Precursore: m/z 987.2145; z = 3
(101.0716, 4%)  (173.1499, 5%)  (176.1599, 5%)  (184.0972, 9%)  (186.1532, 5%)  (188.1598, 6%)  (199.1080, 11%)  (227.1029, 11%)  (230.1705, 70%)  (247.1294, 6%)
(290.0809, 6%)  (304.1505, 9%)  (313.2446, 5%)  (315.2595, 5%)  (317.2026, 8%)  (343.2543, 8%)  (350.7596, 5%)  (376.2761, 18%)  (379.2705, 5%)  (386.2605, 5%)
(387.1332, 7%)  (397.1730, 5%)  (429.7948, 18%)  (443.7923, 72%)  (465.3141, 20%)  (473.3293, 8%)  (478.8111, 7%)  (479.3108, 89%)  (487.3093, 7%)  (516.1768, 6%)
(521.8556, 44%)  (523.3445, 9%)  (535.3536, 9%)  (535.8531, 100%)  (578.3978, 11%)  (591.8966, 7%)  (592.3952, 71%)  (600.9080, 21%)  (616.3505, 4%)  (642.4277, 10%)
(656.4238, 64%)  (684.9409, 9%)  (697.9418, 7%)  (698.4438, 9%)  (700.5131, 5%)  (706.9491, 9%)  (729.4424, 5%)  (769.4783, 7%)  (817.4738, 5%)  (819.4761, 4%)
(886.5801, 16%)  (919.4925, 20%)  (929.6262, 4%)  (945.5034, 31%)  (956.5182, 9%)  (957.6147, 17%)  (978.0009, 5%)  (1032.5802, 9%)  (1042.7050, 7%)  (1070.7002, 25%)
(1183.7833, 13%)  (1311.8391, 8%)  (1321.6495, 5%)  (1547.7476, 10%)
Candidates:
1. [+229.1629]-LK[+229.1629]GEALLQTPEC[+57.0215]EIK[+100.0160]EEGK[+229.1629] [90%]
Modified residues: a TMT 6/10/11-plex tag on the N-terminus, a TMT 6/10/11-plex tag on K2, carbamidomethylation on C12, succinylation on K15 and a TMT 6/10/11-plex tag on K19
Chemical formula: C121[13C]12H222N27[15N]3O42S
Mass error: +0.8 ppm
Species: Mus musculus
Precursor neutral mass: 2958.622 Da
Order not shown by the fragments: P10-E11, C12-E13, K15-G18
Peak annotations: [(535.8531, "b(6)^2"), (479.3108, "b(5)^2"), (443.7923, "b(4)^2"), (592.3952, "b(7)^2"), (230.1705, "whole tag"), (656.4238, "b(8)^2"), (1070.7002, "b(6)"), (919.4925, "y(5)"), (376.2761, "y(1)"), (957.6147, "b(5)"), (886.5801, "b(4)"), (1183.7833, "b(7)"), (199.1080, "int. TP"), (227.1029, "int. PE"), (1547.7476, "y(10)"), (698.4438, "b(9)-18^2 iso1"), (706.9491, "b(9)^2"), (1032.5802, "y(6)"), (343.2543, "b(1)"), (1311.8391, "b(8)"), (697.9418, "b(9)-18^2"), (387.1332, "int. PEC[+57.0215]"), (1042.7050, "a(6)"), (516.1768, "int. PEC[+57.0215]E"), (290.0809, "int. EC[+57.0215]"), (350.7596, "b(2)^2"), (1321.6495, "y(8)"), (379.2705, "b(3)^2"), (700.5131, "b(2)"), (315.2595, "a(1)"), (101.0716, "Q immonium")]

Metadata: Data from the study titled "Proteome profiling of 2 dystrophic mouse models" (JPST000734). Sampled organism(s): Mus musculus. Digest: trypsin. Recorded with HCD fragmentation (instrument: Q Exactive).